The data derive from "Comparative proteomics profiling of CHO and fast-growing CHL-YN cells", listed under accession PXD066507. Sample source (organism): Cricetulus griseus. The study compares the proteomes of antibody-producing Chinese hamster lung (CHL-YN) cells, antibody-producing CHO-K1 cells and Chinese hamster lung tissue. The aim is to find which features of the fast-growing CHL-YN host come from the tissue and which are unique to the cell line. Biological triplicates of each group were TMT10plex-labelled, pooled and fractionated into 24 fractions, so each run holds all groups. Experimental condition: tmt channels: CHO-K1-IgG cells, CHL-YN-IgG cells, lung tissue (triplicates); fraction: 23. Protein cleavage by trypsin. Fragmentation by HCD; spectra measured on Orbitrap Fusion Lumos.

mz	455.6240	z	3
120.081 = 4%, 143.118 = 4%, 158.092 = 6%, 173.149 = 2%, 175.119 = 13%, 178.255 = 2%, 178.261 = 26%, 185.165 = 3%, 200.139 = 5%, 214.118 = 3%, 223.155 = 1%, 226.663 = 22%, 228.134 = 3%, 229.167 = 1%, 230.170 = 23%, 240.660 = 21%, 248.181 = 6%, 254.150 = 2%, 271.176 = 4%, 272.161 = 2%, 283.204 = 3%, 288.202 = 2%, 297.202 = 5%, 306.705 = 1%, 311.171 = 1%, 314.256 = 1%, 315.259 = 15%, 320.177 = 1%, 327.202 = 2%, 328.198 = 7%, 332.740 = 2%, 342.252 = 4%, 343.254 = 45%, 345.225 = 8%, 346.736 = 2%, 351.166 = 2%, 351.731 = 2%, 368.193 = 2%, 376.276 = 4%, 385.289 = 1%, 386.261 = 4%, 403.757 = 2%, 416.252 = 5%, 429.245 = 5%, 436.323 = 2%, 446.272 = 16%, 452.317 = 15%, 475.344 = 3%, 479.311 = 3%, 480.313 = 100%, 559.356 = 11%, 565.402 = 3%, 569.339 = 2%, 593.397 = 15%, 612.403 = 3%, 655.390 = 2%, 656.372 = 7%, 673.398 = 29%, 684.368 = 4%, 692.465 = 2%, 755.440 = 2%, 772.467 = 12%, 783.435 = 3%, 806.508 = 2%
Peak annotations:
y_1: 175.12
y_2: 288.20
y_3: 345.23
y_4: 446.27
y_5: 559.36
y_6: 673.40
y_7: 772.47
b_1: 343.25
b_2: 480.31
b_2++: 240.66
b_3: 593.40
b_3++: 297.20
b_4: 692.47
b_4++: 346.74
b_5: 806.51
b_5++: 403.76
y_1-NH3: 158.09
y_2-NH3: 271.18
y_3-NH3: 328.20
y_4-NH3: 429.25
y_6-H2O: 655.39
y_6-NH3: 656.37
y_7-NH3: 755.44
a_1: 315.26
a_2: 452.32
a_3: 565.40
int(NL-CO): 200.14
int(VN): 214.12
int(NL): 228.13
int(LTG-H2O): 254.15
int(LTG): 272.16
int(LVN): 327.20
whole tag: 230.17
Possible identities:
#1 [TMT6plex]-IHLVNLTGLR: 99%
Modified residues: a TMT 6/10/11-plex tag on the N-terminus
Elemental formula: C59[13C]4H110N17[15N]O15
Theoretical neutral mass: 1363.8503 Da
Precursor mass error: -0.1 ppm
Matched intensity: 76%
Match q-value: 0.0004
Measured neutral mass: 1363.850 Da
Stretches of unproven order: none